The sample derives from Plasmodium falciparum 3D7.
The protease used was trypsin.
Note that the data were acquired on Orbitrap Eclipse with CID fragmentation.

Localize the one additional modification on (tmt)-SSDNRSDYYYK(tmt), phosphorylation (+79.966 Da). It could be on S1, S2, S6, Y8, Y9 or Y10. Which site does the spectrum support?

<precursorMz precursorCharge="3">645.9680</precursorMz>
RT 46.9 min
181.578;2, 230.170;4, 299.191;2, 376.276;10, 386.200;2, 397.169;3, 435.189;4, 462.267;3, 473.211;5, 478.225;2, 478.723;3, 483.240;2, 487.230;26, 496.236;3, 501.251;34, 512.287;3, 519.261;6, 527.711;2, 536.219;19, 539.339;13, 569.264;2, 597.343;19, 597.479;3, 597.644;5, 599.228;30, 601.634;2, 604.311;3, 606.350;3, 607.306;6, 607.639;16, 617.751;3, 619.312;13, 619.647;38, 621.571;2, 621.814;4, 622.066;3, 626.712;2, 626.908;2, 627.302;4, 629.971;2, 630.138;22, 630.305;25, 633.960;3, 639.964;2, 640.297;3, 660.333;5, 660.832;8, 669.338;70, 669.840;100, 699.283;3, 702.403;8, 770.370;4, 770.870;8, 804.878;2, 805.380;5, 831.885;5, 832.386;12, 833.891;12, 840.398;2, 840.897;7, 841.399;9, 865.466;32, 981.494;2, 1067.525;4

It is on S1, making the peptide (tmt)-S(ph)SDNRSDYYYK(tmt). b1 at 397.169 and y10^2+ at 770.370 will fit S1 but will not fit S2. b3 at 599.228, y8^2+ at 669.338 and y10^2+ at 770.370 will fit S1 but will not fit S6. Judged by b3 at 599.228, y8^2+ at 669.338 and y4 at 865.466, the fit is to S1 and not to Y8.

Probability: 98%
Peak identities: 376.276: y1, 539.339: y2, 702.403: y3, 865.466: y4, 1067.525: y6, 669.338: y8^2+, 770.370: y10^2+, 397.169: b1, 599.228: b3, 435.189: b5^2+, 536.219: b7^2+, 617.751: b8^2+, 699.283: b9^2+, 660.333: y8-H2O^2+, 660.832: y8-NH3^2+, 501.251: b3-H3PO4, 386.200: b5-H3PO4^2+, 487.230: b7-H3PO4^2+, 527.711: b7-NH3^2+, 639.964: parent-H2O^3+, 640.297: parent-NH3^3+, 473.211: int. SDNR, 230.170: whole tag, 669.840: y8^2+ iso1